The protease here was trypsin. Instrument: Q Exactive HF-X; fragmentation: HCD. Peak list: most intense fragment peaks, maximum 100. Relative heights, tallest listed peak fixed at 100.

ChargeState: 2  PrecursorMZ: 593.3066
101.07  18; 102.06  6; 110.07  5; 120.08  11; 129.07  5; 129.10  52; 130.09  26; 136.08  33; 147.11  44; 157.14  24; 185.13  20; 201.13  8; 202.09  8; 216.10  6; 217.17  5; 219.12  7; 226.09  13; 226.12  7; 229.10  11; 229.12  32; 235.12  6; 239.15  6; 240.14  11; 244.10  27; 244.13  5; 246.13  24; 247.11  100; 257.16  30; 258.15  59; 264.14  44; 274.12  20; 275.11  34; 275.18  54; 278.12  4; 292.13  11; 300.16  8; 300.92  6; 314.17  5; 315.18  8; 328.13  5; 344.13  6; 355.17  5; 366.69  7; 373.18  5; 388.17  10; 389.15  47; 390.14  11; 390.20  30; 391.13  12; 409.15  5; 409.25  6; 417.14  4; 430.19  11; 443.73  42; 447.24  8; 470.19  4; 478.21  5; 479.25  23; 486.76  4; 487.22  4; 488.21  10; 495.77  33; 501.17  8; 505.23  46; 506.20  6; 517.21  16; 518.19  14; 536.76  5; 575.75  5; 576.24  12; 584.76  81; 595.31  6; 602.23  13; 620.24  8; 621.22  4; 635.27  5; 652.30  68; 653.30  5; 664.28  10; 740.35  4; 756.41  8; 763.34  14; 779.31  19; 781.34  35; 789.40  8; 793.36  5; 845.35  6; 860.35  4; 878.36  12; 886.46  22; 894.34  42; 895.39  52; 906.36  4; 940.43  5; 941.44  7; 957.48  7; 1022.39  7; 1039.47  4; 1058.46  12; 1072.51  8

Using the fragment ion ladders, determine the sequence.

Since the precursor at m/z 593.3066 has charge 2+, its neutral mass is 1184.599 Da.

y series, C-terminal residue first, counted from water plus a proton (19.018):
y1 147.11: +128.09 = K
y3 409.25: +262.14 = a mass that would fit V + Y
y 595.31: +186.06 = a mass that would fit W, or A + D, or E + G
y 789.40: +194.09 = a mass that would fit G + H, or P + P
y 886.46: +97.06 = P
y 1072.51: +186.05 = a mass that would fit A + D, or E + G
Subtracting the last y ion from MH+: 113.10 = L/I

The b series is read from the N-terminus and starts from a proton (1.007):
b2 229.12: +228.11 = a mass that would fit D + L/I, or E + V, or M + P
b3 300.16: +71.04 = A
b 940.43: +640.27 = residues left unassigned
From the last b ion to the whole peptide (MH+, less water): 227.17 = a mass that would fit K + V

Given the precursor mass, the b ion at 229.12 and the y ion at 1072.51 break bonds that are 115.02 apart: D
Given the precursor mass, the b ion at 940.43 and the y ion at 409.25 break bonds that are 163.07 apart: Y
Given the precursor mass, the b ion at 940.43 and the y ion at 147.11 break bonds that are 99.07 apart: V

Reading, N- to C-terminus: LDAP[gap 194.09][gap 186.06]YVK (unresolved stretches are given as masses). I and L are not distinguished.

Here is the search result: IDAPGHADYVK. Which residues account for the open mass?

GH weighs 194.080, for the gap of 194.09.
AD weighs 186.064, for the gap of 186.06.
The whole peptide comes to 1184.583 Da, against 1184.599 measured.

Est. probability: 0.99
Ions assigned:
m/z 110.07: imm H
m/z 129.10: y1-H2O
m/z 130.09: y1-NH3
m/z 136.08: imm Y
m/z 147.11: y1
m/z 201.13: a2
m/z 229.12: b2
m/z 300.16: b3
m/z 366.69: y6++
m/z 409.25: y3
m/z 443.73: y8++
m/z 479.25: y9++
m/z 536.76: y10++
m/z 595.31: y5
m/z 789.40: y7
m/z 886.46: y8
m/z 940.43: b9
m/z 957.48: y9
m/z 1072.51: y10